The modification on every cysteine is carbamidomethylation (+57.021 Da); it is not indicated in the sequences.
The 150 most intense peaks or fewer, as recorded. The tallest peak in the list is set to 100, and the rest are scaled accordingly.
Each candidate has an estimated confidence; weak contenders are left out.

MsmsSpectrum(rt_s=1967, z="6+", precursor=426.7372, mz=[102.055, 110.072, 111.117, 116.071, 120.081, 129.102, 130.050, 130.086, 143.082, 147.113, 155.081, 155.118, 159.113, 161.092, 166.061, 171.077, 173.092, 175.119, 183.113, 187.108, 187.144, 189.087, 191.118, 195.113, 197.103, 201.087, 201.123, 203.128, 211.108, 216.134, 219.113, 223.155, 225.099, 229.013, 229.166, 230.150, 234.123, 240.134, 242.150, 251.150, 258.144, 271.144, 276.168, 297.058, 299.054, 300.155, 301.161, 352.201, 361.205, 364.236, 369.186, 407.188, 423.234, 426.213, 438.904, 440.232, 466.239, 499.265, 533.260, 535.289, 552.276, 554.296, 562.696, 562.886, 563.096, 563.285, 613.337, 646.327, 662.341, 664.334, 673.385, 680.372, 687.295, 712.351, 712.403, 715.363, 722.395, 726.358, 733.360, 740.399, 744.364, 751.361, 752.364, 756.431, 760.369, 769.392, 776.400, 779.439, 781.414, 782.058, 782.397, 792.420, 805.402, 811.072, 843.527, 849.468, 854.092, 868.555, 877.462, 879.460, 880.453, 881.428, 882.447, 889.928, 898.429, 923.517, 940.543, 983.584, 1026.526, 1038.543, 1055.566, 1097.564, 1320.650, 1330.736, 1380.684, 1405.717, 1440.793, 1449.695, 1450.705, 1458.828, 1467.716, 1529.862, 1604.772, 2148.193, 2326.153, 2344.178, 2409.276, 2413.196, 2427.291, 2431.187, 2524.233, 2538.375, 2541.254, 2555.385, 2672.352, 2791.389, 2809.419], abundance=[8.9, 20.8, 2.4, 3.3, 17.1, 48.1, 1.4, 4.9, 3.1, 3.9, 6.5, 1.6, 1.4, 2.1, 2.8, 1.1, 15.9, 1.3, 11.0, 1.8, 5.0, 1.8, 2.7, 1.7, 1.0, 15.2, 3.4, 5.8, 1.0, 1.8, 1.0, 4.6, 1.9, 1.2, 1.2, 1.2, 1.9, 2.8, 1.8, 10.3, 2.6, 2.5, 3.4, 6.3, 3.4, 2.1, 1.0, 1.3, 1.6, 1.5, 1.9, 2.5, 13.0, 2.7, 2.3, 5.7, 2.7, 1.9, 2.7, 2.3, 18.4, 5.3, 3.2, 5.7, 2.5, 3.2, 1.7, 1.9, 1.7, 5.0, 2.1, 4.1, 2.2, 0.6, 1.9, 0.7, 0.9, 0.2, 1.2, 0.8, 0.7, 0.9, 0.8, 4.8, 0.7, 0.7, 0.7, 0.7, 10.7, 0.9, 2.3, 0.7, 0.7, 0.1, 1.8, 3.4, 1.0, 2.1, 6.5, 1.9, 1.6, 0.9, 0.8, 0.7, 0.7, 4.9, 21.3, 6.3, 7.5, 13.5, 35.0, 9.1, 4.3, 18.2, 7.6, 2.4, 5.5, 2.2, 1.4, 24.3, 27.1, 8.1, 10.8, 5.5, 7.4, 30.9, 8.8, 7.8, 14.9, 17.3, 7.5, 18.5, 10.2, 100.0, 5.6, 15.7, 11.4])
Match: RSGLRRVDDFKKAFSKEKMEK (prob. 0.99)
Mass error: -0.3 ppm
Cleavages seen: 10 of 20
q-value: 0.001
Protein match: Caveolae-associated protein 1 (Cavin1, O54724)
Species: Mus musculus
Order not shown by the fragments: R1-D8, F10-K11, K18-E20
Assignments: 2555.39 (prec), 129.10 (y1-H2O), 1055.57 (b9), 1458.83 (b12), 940.54 (b8), 1330.74 (b11), 120.08 (immonium F), 1038.54 (b9-NH3), 1097.56 (y9), 102.06 (immonium E), 2409.28 (b20), 1529.86 (b13), 1026.53 (y8), 440.23 (y7(2+)), 664.33 (y5), 130.09 (y1-NH3), 923.52 (b8-NH3), 756.43 (b13-H2O(2+)), 147.11 (y1), 258.14 (y2-H2O), 535.29 (y4), 646.33 (y5-H2O), 879.46 (y7), 613.34 (y10(2+)), 792.42 (y6)

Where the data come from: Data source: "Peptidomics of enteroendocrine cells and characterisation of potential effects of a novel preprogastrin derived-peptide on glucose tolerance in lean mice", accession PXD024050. The sample is from Mus musculus. Peptides analyzed as is, no protease digest. Instrument | Q Exactive.